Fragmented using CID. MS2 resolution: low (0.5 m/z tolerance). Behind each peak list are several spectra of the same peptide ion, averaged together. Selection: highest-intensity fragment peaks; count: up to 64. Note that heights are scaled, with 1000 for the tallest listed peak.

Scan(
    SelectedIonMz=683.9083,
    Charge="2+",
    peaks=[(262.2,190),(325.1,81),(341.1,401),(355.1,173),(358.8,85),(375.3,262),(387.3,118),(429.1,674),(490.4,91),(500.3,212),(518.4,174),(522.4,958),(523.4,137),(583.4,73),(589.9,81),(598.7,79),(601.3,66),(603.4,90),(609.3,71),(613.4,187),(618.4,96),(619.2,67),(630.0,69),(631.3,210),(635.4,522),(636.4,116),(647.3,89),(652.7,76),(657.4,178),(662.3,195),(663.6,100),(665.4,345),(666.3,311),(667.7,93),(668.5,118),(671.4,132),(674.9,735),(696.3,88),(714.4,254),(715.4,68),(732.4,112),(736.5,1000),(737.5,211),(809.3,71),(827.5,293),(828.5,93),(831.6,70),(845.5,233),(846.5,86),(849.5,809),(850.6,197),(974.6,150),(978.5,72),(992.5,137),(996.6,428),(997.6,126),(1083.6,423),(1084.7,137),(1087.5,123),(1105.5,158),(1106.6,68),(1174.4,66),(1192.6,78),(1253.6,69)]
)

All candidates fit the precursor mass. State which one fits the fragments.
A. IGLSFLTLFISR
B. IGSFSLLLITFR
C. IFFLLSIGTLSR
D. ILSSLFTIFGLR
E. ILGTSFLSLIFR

The answer is A.

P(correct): 0.99
Peak annotations:
262.2: y2
375.3: y3
500.3: b5-H2O
518.4: b5
522.4: y4
523.4: y4 M+1
603.4: a6
613.4: b6-H2O
618.4: y5-NH3 or y11-H2O++
631.3: b6
635.4: y5
636.4: y5 M+1
674.9: p-H2O++
714.4: b7-H2O
715.4: b7-H2O M+1
732.4: b7
736.5: y6
737.5: y6 M+1
827.5: b8-H2O
828.5: b8-H2O M+1
831.6: y7-H2O
845.5: b8
846.5: b8 M+1
849.5: y7
850.6: y7 M+1
974.6: b9-H2O
978.5: y8-H2O
992.5: b9
996.6: y8
997.6: y8 M+1
1083.6: y9
1084.7: y9 M+1
1192.6: b11
1253.6: y11